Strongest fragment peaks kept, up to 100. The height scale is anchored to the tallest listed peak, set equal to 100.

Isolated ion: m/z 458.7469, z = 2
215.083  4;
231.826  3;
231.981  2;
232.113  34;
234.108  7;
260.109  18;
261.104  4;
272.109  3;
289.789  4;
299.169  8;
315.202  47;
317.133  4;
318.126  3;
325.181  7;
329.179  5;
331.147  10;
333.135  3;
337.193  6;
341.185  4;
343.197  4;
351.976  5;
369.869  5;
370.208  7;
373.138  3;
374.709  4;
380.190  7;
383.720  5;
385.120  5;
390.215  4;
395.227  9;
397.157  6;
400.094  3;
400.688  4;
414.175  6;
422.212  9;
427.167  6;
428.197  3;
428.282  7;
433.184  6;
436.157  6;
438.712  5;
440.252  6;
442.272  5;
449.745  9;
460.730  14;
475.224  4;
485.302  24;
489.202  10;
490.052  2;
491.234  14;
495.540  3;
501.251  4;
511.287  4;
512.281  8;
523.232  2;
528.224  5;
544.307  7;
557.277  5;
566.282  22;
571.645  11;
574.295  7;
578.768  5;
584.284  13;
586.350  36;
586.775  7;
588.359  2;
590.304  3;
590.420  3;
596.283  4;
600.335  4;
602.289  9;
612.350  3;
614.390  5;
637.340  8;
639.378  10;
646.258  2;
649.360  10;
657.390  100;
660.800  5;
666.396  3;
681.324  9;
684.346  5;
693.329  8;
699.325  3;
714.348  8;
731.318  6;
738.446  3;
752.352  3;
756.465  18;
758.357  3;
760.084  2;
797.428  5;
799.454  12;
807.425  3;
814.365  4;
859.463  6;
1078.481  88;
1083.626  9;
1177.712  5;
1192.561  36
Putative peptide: C[Carbamidomethyl]VATGIPAK (prob. 99%)
Modified residues: carbamidomethylation on C1; Molecular formula: C39H69N11O12S; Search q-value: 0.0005; From protein: Putative keratin-associated protein (A0A8K1W198); Location: 417-425; Neutral mass: 915.479 Da
Annotated peaks: 657.390 = y7; 315.202 = y3; 586.350 = y6; 232.113 = a2; 485.302 = y5; 756.465 = y8; 260.109 = b2; 584.284 = b6-H2O; 639.378 = y7-H2O; 331.147 = b3; 449.745 = p-H2O++; 602.289 = b6; 428.282 = y4; 574.295 = a6; 414.175 = b4-H2O; 329.179 = VATG internal; 343.197 = ATGI internal; 738.446 = y8-H2O

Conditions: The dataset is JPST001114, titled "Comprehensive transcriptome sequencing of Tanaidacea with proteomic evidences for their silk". In terms of species, the sample is from Zeuxo ezoensis. The peptides result from digestion with trypsin. Acquired on timsTOF Pro.